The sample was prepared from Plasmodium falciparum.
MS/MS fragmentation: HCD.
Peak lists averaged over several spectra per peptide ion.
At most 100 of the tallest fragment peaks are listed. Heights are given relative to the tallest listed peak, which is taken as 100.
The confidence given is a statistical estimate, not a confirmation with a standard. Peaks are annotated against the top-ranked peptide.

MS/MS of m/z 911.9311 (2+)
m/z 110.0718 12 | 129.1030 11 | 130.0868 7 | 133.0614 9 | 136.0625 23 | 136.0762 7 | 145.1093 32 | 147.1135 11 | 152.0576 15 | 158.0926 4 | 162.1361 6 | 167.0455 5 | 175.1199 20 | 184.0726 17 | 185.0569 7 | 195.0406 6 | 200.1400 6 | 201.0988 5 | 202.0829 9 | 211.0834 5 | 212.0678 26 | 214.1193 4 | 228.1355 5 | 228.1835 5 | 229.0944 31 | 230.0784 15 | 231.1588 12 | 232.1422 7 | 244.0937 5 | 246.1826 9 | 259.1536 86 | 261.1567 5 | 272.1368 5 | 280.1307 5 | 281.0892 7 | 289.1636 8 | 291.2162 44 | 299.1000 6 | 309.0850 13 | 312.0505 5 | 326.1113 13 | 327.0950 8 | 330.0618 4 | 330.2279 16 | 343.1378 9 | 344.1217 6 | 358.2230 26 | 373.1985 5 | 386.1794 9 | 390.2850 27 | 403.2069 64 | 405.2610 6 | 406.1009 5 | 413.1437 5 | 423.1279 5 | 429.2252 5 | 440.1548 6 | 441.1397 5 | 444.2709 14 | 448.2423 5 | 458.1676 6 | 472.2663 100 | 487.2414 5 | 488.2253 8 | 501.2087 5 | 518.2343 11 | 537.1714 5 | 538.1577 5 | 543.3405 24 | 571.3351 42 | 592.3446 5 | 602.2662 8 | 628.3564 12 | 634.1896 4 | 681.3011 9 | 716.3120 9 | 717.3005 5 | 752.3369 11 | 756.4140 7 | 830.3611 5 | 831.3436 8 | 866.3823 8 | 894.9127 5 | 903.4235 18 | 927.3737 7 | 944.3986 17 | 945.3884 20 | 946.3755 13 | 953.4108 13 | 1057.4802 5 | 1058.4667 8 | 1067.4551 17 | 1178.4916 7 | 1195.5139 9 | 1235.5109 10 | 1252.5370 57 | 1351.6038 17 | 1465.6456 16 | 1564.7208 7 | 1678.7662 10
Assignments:
  175.1199 y1 +R
  289.1636 y2 +N
  403.2069 y3 +N
  518.2343 y4 +D
  681.3011 y5 +Y
  752.3369 y6 +A
  866.3823 y7 +N
  953.4108 y8 +S
  1067.4551 y9 +N
  1195.5139 y10 +Q
  1252.5370 y11 +G
  1351.6038 y12 +V
  1465.6456 y13 +N
  1564.7208 y14 +V
  259.1536 b1 +[iTRAQ4plex]-N
  358.2230 b2 +V
  472.2663 b3 +N
  571.3351 b4 +V
  628.3564 b5 +G
  756.4140 b6 +Q
  158.0926 y1-NH3
  272.1368 y2-NH3
  386.1794 y3-NH3
  501.2087 y4-NH3
  1178.4916 y10-NH3
  1235.5109 y11-NH3
  231.1588 a1
  330.2279 a2
  444.2709 a3
  543.3405 a4
  903.4235 p-NH3^2
  184.0726 internal-NS-H2O
  201.0988 internal-NN-CO
  202.0829 internal-NS
  214.1193 internal-VN
  229.0944 internal-NN
  230.0784 internal-DN
  344.1217 internal-DNN
  136.0762 imm. Y
  145.1093 tag ion
Match: [iTRAQ4plex]-NVNVGQNSNAYDNNR, almost certain, 99%
Modifications: an iTRAQ 4-plex tag on the N-terminus
Order not shown by the fragments: none